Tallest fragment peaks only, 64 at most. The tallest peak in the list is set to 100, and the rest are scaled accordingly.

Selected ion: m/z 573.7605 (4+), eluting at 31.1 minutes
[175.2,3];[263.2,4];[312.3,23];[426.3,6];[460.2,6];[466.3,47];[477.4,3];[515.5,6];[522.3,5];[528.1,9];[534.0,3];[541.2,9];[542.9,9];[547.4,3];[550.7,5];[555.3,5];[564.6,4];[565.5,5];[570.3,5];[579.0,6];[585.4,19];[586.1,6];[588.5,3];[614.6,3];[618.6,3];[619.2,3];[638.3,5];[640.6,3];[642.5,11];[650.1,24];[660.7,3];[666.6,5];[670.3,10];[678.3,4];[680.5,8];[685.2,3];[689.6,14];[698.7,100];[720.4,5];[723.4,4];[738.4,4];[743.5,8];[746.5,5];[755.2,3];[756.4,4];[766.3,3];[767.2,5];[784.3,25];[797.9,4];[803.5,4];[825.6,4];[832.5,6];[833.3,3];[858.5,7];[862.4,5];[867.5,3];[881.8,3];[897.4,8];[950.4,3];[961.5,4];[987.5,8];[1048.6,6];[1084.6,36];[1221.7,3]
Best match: DM[Oxidation]YDENLPEDTVSAIRDHR [99%]
Mods: oxidation on M2; Formula: C94H146N28O37S; Matched intensity: 54%
Labelled peaks: y1 = 175.2, b2 = 263.2, y2 = 312.3, b3 = 426.3, y12³⁺ = 466.3, y8²⁺ = 477.4, y9²⁺ = 528.1, b4 = 541.2, y10²⁺ = 585.4, y11²⁺ = 650.1, b5 = 670.3, y12-H2O²⁺ = 689.6, y12²⁺ = 698.7, b6-H2O = 766.3, b6 = 784.3, b7 = 897.4

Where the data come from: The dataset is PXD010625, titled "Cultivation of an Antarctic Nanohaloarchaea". Sample details: run type: fraction series; organism: Candidatus Nanohaloarchaeum antarcticus with Halorubrum lacusprofundi (enrichment co-culture); material: cells (whole cell protein extract); extract: SDS-PAGE gel slice, in-gel trypsin digest; fraction: gel slice 52-95 kDa. Digestion: trypsin. Which instrument? Orbitrap Fusion Lumos. Low-resolution MS/MS; allow 0.5 m/z on fragment masses.